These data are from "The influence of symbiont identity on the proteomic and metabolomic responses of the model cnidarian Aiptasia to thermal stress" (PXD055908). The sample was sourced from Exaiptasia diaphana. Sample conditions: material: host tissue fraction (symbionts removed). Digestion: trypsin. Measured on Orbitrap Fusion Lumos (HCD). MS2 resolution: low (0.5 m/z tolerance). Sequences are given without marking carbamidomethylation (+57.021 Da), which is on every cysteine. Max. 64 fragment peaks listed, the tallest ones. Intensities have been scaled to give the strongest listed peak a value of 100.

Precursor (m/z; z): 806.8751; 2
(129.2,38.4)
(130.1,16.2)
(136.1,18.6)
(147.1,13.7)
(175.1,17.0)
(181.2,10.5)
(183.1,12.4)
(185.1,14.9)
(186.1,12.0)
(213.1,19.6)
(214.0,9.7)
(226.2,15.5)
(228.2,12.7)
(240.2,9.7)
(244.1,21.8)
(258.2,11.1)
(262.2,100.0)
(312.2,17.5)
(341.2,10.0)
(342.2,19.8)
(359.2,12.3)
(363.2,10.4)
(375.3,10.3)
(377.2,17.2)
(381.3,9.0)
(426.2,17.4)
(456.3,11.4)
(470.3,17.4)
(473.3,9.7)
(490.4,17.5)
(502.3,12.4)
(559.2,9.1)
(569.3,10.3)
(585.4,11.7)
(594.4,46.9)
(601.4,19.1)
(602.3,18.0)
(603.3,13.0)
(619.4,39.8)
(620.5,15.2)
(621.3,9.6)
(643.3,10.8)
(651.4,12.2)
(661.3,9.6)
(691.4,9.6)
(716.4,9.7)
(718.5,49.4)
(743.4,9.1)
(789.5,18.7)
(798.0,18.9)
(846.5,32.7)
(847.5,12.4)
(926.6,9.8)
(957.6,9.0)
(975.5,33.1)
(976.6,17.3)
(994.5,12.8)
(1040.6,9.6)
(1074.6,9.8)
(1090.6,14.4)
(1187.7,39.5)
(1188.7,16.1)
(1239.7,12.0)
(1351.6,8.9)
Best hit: [-17.0265]-QAENPDEKVEIDSR
Posterior probability: 0.99
Mass error: -1.2 ppm; Cleavages seen: 12 of 13; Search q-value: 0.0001; Neutral mass: 1611.736 Da
Peaks accounted for: y1 (175.1); y2 (262.2); y3 (377.2); y4 (490.4); y5 (619.4); y6 (718.5); y7 (846.5); y8 (975.5); y9 (1090.6); y10 (1187.7); y10^2 (594.4); y11^2 (651.4); b2 (183.1); b3 (312.2); b4 (426.2); b9 (994.5); b12 (1351.6); y3-H2O (359.2); y4-NH3 (473.3); y5-H2O (601.4); prec-H2O^2 (798.0); y5 M+1 (620.5); y7 M+1 (847.5); y8 M+1 (976.6); y10 M+1 (1188.7)